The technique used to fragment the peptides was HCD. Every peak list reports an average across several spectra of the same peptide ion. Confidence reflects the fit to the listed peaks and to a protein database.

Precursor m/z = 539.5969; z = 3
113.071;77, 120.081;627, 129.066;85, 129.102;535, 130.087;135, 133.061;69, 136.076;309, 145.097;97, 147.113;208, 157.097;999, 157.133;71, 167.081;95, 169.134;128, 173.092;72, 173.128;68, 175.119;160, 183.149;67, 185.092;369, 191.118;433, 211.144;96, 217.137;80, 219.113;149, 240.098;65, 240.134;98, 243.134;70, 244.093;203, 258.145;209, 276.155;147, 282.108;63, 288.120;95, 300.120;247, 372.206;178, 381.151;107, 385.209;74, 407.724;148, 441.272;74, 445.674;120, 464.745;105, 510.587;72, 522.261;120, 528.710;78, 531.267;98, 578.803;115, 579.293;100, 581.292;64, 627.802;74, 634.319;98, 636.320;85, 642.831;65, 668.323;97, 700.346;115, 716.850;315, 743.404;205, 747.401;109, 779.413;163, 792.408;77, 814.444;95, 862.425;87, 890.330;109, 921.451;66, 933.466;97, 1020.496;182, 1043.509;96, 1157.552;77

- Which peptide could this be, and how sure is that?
    SPPSDLSADSIRDEK [0.99]

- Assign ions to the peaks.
    129.102 y1-H2O
  130.087 y1-NH3
  147.113 y1
  157.097 a2
  167.081 b2-H2O
  185.092 b2
  258.145 y2-H2O
  276.155 y2
  282.108 int. PSD-H2O
  300.120 int. PSD
  510.587 y14^3
  668.323 y12^2
  716.850 y13^2
  747.401 y6
  862.425 y7
  933.466 y8
  1020.496 y9